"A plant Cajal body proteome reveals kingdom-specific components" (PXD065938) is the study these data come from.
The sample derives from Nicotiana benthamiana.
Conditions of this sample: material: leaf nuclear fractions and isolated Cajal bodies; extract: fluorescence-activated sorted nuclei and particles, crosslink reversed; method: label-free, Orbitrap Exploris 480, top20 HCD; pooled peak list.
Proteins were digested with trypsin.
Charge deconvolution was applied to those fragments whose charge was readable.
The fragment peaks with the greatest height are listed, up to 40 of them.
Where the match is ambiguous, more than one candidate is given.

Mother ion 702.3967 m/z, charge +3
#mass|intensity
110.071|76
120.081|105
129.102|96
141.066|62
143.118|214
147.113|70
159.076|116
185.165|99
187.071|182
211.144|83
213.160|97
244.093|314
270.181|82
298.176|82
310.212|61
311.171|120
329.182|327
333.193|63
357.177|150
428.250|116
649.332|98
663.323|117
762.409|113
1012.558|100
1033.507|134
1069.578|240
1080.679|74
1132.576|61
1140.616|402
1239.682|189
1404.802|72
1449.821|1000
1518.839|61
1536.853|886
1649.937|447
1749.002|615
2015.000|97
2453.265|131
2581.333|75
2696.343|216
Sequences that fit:
1. GEGIVIAP(ox)LVAGHLLGGTTWK (0.35)
2. something else (0.65)
Peak labels: y1 at 147.113, y2 at 333.193, y6 at 649.332, y7 at 762.409, y9 at 1012.558, y10 at 1069.578, y11 at 1140.616, y12 at 1239.682, y15 at 1536.853, y16 at 1649.937, y17 at 1749.002, b2 at 187.071, b3 at 244.093, b4 at 357.177, y1-H2O at 129.102, y15-H2O at 1518.839, a2 at 159.076, a4 at 329.182, internal IV-CO at 185.165, internal IV at 213.160, internal GIV at 270.181, internal IAP(ox) at 298.176, Imm-H at 110.071